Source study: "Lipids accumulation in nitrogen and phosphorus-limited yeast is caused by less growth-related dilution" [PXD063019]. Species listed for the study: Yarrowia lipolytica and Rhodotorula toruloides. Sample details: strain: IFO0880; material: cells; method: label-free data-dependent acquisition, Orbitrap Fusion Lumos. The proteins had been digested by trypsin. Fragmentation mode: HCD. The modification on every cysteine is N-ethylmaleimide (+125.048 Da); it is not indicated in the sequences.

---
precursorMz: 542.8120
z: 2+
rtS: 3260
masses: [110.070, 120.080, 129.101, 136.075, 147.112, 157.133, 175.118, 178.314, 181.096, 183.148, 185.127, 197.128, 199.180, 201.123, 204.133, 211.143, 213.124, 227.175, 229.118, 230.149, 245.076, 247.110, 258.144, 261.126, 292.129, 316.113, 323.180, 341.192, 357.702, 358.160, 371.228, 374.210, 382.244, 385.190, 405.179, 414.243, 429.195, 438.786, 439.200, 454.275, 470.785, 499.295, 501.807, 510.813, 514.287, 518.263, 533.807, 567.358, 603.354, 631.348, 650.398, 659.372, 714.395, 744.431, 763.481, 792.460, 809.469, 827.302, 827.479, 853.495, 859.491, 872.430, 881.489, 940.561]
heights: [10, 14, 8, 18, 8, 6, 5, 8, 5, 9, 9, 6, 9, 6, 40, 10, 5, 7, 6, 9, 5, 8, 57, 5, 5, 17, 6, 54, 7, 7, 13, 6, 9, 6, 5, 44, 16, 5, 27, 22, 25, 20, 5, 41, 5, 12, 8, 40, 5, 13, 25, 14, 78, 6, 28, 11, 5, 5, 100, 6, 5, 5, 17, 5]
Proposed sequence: SGILM[+15.9949]LIHGK - confident
Formula: C48H85N13O13S
Matched intensity: 74%
Bonds covered: 9 of 9
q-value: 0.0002
Precursor neutral mass: 1083.609 Da
Fragment annotation: 147.11: y1+, 204.13: y2+, 341.19: y3+, 454.28: y4+, 567.36: y5+, 714.40: y6+, 357.70: y6++, 827.48: y7+, 414.24: y7++, 940.56: y8+, 470.79: y8++, 499.30: y9++, 258.14: b3+, 371.23: b4+, 518.26: b5+, 631.35: b6+, 744.43: b7+, 881.49: b8+, 129.10: y1-H2O+, 323.18: y3-H2O+, 650.40: y6-CH4SO+, 763.48: y7-CH4SO+, 382.24: y7-CH4SO++, 438.79: y8-CH4SO++, 230.15: a3+, 603.35: a6+, 853.50: a8+, 510.81: parent-CH4SO++, 533.81: parent-H2O++, 199.18: int IL-CO, 227.18: int IL, 261.13: int LM[+15.9949], 374.21: int ILM[+15.9949], 110.07: imm H